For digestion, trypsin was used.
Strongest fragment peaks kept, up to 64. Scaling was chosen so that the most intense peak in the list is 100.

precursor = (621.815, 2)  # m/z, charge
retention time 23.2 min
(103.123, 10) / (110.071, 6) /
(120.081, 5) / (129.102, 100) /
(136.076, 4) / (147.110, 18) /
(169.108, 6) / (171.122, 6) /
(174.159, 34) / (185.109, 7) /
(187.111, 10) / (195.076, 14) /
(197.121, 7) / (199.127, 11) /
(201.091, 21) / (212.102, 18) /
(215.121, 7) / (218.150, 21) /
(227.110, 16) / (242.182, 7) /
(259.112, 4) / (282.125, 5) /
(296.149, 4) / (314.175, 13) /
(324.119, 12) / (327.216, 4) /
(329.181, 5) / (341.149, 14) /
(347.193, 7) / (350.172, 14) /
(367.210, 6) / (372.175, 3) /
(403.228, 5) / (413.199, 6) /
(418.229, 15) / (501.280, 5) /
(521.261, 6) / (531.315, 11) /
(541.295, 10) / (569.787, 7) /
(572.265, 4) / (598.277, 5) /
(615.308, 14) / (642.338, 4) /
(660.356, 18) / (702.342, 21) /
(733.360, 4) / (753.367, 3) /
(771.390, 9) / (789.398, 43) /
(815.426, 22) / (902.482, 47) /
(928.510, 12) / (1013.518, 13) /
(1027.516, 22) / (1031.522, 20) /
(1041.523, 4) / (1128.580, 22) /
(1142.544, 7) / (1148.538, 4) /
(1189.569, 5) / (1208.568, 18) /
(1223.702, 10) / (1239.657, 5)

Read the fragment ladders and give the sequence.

The 2+ precursor ion, m/z 621.815, has neutral mass 1241.615 Da.

For the y series, read from the C-terminus and start from water plus a proton (19.018):
y1 147.110: +128.092 = K
y2 218.150: +71.040 = A
y3 347.193: +129.043 = E
y4 418.229: +71.036 = A
y5 531.315: +113.086 = L/I
y6 660.356: +129.041 = E
y7 789.398: +129.042 = E
y8 902.482: +113.084 = L/I
y9 1031.522: +129.040 = E
y10 1128.580: +97.058 = P
Mass difference, last y ion to MH+: 114.04 = N

b series, read from the N-terminus, beginning at a proton (1.007):
b2 212.102: +211.095 = possibly N + P
b3 341.149: +129.047 = E

The match is the peptide NPEIEEIAEAK. Its calculated mass is 1241.614 Da. These steps cannot tell L from I.

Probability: 0.99
Annotated peaks: 129.102 -> y1-H2O, 902.482 -> y8, 789.398 -> y7, 1128.580 -> y10, 218.150 -> y2, 1031.522 -> y9, 660.356 -> y6, 212.102 -> b2, 147.110 -> y1, 418.229 -> y4, 341.149 -> b3, 195.076 -> b2-NH3, 1013.518 -> y9-H2O, 324.119 -> b3-NH3, 531.315 -> y5, 771.390 -> y7-H2O, 347.193 -> y3, 329.181 -> y3-H2O, 642.338 -> y6-H2O, 372.175 -> int EIE